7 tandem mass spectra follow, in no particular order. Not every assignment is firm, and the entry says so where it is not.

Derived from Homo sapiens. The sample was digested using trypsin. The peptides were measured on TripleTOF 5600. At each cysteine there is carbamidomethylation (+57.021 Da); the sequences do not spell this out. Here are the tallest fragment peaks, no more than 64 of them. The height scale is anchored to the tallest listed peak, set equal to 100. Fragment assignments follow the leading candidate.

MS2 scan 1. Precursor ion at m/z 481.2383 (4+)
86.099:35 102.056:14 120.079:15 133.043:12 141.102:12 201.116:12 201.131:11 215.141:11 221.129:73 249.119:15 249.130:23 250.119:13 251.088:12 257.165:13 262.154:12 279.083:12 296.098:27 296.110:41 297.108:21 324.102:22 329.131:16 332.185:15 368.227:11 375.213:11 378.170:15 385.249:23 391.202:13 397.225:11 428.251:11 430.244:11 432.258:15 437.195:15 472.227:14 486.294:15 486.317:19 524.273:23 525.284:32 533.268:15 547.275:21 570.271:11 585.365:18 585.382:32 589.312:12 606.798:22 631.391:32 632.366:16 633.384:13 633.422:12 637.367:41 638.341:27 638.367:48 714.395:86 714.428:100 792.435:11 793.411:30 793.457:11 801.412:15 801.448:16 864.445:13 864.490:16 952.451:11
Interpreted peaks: no ion series assigned
Peptide: unknown
Precursor neutral mass: 1920.924 Da

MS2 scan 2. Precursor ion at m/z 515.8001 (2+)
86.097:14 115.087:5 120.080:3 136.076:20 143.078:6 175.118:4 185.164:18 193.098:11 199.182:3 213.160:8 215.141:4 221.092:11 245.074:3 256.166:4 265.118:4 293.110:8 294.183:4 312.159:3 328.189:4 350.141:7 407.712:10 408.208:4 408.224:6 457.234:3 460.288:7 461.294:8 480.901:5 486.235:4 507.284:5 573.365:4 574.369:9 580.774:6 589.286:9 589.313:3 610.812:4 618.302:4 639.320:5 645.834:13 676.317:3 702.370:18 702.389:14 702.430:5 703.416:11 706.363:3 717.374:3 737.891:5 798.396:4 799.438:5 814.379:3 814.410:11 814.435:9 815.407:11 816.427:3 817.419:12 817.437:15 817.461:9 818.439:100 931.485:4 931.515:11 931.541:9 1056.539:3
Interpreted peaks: y1 +R (175.12), y4 +TLA (460.29), y5 +L (573.37), y7 +DE (817.44), b2 +VL (213.16), b3 +D (328.19), b4 +E (457.23), y7-H2O (799.44), a2 (185.16), immonium L/I (86.10), y5+i (574.37), y7+i (818.44)
Peptide: VLDELTLAR at M+1 0.45
Precursor neutral mass: 1029.586 Da (M+1 peak)

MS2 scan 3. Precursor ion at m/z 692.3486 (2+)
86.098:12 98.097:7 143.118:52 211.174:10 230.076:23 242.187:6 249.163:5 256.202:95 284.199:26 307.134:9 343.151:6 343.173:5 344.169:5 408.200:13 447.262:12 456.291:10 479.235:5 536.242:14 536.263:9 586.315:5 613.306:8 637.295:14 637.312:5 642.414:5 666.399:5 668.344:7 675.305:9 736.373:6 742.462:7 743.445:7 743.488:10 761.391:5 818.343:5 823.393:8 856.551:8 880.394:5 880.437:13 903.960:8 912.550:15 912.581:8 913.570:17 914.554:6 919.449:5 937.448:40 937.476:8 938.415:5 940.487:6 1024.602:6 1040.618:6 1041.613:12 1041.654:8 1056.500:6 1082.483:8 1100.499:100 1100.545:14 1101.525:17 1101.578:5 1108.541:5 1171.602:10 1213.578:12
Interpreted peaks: no ion series assigned
Peptide: no confident match
Precursor neutral mass: 1382.683 Da

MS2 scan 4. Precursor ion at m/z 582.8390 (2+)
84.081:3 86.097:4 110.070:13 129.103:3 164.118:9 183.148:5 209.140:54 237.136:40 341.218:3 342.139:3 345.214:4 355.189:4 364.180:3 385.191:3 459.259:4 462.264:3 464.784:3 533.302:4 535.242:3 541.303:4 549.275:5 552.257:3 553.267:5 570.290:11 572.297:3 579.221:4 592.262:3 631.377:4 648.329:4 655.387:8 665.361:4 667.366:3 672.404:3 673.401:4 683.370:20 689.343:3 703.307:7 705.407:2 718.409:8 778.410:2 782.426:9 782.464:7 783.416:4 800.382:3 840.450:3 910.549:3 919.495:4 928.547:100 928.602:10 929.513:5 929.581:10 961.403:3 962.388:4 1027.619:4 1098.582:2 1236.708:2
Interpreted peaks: y6 (631.38), y7 +S (718.41), y9 +PL (928.55), y9^2 (464.78), y10 +V (1027.62), b2 +HV (237.14), b9 (919.50), y1-H2O (129.10), y9-H2O (910.55), a2 (209.14), internal QIV (341.22), internal PLSGSQ (570.29), immonium K-NH3 (84.08), immonium L/I (86.10), immonium H (110.07)
Peptide: HVPLSGSQIVK 0.55
Precursor neutral mass: 1163.663 Da

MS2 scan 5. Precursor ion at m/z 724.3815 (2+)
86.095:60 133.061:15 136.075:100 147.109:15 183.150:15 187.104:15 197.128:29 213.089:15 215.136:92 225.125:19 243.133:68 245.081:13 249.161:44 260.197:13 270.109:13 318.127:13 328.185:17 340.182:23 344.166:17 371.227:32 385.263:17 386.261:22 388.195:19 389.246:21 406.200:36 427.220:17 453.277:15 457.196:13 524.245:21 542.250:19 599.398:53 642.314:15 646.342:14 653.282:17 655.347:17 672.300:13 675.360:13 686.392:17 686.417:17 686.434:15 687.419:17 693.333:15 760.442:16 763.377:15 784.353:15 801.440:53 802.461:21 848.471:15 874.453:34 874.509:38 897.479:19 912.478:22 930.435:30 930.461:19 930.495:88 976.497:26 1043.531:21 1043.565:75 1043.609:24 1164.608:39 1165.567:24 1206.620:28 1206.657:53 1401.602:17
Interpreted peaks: no ion series assigned
Peptide: no confident match
Precursor neutral mass: 1446.748 Da

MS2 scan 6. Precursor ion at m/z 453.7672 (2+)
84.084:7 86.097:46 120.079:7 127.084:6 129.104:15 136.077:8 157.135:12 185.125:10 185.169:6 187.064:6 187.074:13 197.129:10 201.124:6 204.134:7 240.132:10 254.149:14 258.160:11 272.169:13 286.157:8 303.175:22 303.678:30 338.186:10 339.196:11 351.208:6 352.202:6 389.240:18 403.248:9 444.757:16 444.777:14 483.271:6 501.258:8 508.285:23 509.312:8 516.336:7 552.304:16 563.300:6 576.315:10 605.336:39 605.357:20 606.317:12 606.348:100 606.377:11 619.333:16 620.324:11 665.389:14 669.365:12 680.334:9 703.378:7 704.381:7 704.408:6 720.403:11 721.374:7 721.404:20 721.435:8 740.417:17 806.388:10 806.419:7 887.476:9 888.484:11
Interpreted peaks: no ion series assigned
Peptide: none found
Precursor neutral mass: 905.520 Da

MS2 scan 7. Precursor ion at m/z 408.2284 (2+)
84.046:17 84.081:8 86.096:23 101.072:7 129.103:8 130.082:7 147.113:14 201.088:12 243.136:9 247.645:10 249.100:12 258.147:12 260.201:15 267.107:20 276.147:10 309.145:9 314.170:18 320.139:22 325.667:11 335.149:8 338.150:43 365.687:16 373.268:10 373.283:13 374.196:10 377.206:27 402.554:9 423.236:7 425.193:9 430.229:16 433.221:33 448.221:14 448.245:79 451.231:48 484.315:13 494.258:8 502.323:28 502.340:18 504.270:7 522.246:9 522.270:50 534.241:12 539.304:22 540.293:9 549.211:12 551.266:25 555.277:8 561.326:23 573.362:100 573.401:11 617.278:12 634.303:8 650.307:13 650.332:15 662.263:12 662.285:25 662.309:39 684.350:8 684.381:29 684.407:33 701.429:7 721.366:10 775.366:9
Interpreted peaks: no ion series assigned
Peptide: no confident match
Precursor neutral mass: 814.442 Da